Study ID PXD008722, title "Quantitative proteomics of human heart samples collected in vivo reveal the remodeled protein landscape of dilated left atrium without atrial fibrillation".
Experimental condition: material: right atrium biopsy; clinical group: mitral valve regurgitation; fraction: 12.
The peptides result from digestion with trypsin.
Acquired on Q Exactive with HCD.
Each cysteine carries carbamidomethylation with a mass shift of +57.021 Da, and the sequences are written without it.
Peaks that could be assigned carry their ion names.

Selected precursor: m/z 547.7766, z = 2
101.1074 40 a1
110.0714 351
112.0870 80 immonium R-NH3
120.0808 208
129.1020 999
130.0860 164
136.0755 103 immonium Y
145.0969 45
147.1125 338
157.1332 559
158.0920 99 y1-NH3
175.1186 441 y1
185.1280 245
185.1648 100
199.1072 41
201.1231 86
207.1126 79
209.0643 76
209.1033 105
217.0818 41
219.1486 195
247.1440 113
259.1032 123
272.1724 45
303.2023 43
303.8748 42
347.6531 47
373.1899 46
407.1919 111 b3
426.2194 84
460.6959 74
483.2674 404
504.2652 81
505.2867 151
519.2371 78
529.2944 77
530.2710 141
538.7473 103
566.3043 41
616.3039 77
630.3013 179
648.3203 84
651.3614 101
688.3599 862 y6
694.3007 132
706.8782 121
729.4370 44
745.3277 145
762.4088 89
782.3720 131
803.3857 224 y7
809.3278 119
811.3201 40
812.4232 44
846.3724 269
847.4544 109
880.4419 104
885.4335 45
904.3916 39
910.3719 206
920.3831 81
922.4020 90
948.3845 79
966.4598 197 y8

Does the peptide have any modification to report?
Negative.

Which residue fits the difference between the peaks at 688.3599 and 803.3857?
Observed difference: 115.0258. Matching residue: aspartate (D). Residue mass: 115.0269.

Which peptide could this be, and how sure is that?
KYDPELSSR, near certain, 98%

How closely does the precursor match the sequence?
Error in ppm: -1.6 (calculated m/z 547.7775).

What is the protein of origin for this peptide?
Unconventional myosin-IXa (MYO9A, B2RTY4), residues 2051 to 2059.